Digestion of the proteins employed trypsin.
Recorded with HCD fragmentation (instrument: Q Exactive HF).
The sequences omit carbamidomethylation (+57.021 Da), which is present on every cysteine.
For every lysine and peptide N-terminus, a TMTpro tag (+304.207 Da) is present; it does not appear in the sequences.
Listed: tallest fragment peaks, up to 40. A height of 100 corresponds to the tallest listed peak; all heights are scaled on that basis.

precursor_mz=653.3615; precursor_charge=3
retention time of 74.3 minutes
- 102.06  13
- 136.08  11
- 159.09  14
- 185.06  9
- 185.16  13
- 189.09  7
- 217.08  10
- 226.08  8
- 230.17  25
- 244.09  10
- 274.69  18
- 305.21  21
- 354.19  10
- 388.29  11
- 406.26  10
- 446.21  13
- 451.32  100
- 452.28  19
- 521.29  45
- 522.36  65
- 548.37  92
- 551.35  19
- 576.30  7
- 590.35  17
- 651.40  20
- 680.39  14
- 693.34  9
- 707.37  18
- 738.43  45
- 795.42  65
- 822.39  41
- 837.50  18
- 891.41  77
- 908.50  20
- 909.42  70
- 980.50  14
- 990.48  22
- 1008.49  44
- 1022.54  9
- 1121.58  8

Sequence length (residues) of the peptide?
12 residues long.

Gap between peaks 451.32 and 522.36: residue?
Observed difference: 71.04. Matching residue: alanine (A). Residue mass: 71.04.

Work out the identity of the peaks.
451.32 y1+, 522.36 y2+, 651.40 y3+, 738.43 y4+, 837.50 y5+, 406.26 b1+, 521.29 b2+, 707.37 b3+, 822.39 b4+, 909.42 b5+, 1008.49 b6+, 1121.58 b7+, 891.41 b5-H2O+, 990.48 b6-H2O+, 980.50 a6+, 189.09 int(SE-CO), 217.08 int(SE), 102.06 imm(E), 159.09 imm(W), 305.21 intact tag

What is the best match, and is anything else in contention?
#1 TDWDSVIVSEAK (secure)

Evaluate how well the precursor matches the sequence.
Expected m/z 653.3624; deviation -1.4 ppm.

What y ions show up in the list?
y1, y2, y3, y4 and y5.

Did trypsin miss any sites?
Missed cleavages: none.

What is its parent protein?
Light-harvesting complex-like protein 3 isotype 2, chloroplastic (LIL3.2, Q6NKS4), residues 120 to 131 (other genes whose proteins hold it: 1).